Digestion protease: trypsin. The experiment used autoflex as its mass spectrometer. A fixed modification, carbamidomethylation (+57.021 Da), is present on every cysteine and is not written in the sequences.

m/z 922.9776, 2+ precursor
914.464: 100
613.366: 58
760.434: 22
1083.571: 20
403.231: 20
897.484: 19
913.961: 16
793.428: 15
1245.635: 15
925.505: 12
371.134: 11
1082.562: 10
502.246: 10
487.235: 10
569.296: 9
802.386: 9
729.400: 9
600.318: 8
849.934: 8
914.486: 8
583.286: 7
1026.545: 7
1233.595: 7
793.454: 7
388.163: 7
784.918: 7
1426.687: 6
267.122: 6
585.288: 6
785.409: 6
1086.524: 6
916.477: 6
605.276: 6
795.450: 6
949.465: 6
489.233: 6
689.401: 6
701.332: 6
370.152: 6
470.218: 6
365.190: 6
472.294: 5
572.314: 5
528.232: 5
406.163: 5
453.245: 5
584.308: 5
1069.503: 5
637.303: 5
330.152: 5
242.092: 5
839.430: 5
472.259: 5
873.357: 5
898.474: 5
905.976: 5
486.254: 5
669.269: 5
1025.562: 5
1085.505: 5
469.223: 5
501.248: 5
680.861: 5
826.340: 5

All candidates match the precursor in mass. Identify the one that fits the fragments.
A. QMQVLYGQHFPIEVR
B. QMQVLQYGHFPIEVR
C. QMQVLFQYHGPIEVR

Select A (QMQVLYGQHFPIEVR).

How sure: 99%
Matched peaks:
914.464	parent-NH3²⁺
613.366	y5
760.434	y6
403.231	y3
897.484	y7
913.961	parent-H2O²⁺
793.428	y13²⁺
1245.635	y10
371.134	b3-NH3
1082.562	y9
487.235	b4
802.386	b7-H2O
729.400	y12²⁺
600.318	b5
849.934	y14-H2O²⁺
583.286	b5-NH3
388.163	b3
784.918	y13-NH3²⁺
370.152	b3-H2O
242.092	b2-H2O
472.259	int(MQVL)
1025.562	y8
1085.505	b9
469.223	b4-H2O